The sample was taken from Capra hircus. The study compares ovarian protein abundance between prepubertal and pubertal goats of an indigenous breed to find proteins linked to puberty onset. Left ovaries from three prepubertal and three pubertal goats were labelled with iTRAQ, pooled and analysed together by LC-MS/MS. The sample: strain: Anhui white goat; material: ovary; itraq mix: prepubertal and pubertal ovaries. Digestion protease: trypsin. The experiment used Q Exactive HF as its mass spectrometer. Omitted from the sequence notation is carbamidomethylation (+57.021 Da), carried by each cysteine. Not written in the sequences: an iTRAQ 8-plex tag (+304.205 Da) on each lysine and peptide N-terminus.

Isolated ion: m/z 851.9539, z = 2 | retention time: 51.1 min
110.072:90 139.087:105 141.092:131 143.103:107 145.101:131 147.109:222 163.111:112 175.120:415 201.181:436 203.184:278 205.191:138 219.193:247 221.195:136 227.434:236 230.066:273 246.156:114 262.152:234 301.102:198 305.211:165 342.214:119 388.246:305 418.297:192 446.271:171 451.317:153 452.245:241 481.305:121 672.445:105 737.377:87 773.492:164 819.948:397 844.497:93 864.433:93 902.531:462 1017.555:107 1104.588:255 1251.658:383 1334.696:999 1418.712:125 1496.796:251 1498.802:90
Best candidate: M[+15.9949]FSDETLLSLAR
ID confidence: firm
Calculated mass: 1701.8914 Da | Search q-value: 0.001 | Source protein: Protein O-glucosyltransferase 3 (POGLUT3, A0A452FHJ0) | Location: 217-228 | Residues the ladder does not order: S9-L10
Identified fragments: 175.120 y1; 246.156 y2; 446.271 y4; 672.445 y6; 773.492 y7; 902.531 y8; 1017.555 y9; 1104.588 y10; 1251.658 y11; 452.245 b1; 342.214 y3-17; 737.377 b4-64; 819.948 prec-64(2+); 305.211 tag ion